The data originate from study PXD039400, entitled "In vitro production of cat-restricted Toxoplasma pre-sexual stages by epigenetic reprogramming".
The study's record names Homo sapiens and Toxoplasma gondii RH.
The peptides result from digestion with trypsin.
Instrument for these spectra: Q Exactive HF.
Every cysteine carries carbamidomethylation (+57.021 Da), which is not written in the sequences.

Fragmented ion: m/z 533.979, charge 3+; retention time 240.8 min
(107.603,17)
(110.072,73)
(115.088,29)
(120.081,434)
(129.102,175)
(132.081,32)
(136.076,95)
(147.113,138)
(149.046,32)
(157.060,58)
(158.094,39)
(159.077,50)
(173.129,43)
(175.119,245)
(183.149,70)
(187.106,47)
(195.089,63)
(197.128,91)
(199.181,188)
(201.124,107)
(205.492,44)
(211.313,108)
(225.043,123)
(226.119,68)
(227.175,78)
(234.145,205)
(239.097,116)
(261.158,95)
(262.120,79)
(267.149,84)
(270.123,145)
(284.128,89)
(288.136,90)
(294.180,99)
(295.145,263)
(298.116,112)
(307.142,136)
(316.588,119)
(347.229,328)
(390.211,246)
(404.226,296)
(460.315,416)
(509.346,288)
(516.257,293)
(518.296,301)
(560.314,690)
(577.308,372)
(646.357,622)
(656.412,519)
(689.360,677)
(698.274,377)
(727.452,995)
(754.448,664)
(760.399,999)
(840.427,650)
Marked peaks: {"120.081": "imm F", "158.094": "y1-NH3", "175.119": "y1", "197.128": "int PV", "261.158": "int LF", "390.211": "y3", "509.346": "b5", "560.314": "y5", "656.412": "b6", "689.360": "y6", "727.452": "b7", "760.399": "y7"}
Best hit: KAPVLFALAEGLTNR (0.99)
Modifications: none
Monoisotopic mass: 1598.9144 Da
Backbone bonds with an ion: 8 of 14
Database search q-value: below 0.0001
Order taken from the database: K1-L5, G11-L12, T13-N14